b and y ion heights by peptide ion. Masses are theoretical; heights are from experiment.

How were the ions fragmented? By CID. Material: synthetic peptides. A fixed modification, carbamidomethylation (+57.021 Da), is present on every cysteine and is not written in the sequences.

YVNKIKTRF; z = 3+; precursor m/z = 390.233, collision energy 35
166.086[20] y1
263.139[90] b2
276.169[20] y4++
332.711[20] y5++
377.182[10] b3
396.758[20] y6++
423.235[80] y3
424.255[20] b7++
453.780[999] y7++
502.306[30] b8++
503.314[400] y8++
505.277[20] b4
551.330[60] y4
664.414[40] y5

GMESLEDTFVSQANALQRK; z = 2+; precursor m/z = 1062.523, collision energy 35
303.214[20] y2
405.144[10] b4
431.272[70] y3
518.228[30] b5
544.357[110] y4
557.820[20] y10++
615.394[120] y5
631.354[30] y11++
647.271[50] b6
681.878[140] y12++
729.437[210] y6
739.392[100] y13++
762.297[90] b7
800.474[300] y7
803.913[110] y14++
860.455[90] y15++
863.345[70] b8
903.971[370] y16++
928.532[210] y8
968.492[170] y17++
989.470[40] b18++
1010.414[110] b9
1015.564[999] y9
1034.012[10] y18++
1109.482[90] b10
1114.633[410] y10
1196.514[20] b11
1261.701[300] y11
1324.573[30] b12
1362.749[549] y12
1395.610[30] b13
1477.776[210] y13
1509.653[10] b14
1580.690[30] b15
1606.818[130] y14
1719.902[10] y15
1806.934[10] y16
1821.832[10] b17

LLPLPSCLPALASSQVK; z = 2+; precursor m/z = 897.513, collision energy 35
324.228[20] b3
437.312[20] b4
548.304[20] y5
619.341[20] y6
679.361[370] y13++
781.428[10] b7
784.429[999] y15++
840.971[20] y16++
900.515[30] y9
1013.599[20] y10
1173.630[20] y11
1260.662[10] y12
1357.714[290] y13
1567.851[20] y15

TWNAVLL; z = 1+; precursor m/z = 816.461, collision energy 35
288.134[40] b2
402.177[60] b3
473.214[200] b4
529.334[50] y5
572.283[879] b5
685.367[999] b6

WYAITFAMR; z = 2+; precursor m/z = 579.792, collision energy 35
175.119[50] y1
306.159[80] y2
350.150[310] b2
369.702[10] y6++
377.197[70] y3
405.221[40] y7++
421.187[250] b3
486.752[50] y8++
524.265[180] y4
534.271[210] b4
625.313[460] y5
635.319[40] b5
738.397[330] y6
782.387[40] b6
809.434[999] y7
853.424[20] b7
972.497[40] y8
984.465[70] b8

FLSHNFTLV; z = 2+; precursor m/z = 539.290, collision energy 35
231.170[170] y2
261.160[50] b2
332.218[30] y3
424.208[140] b7++
465.756[20] y8++
479.286[10] y4
480.751[999] b8++
485.251[30] b4
599.294[30] b5
746.362[120] b6
817.420[120] y7
847.410[460] b7
960.494[390] b8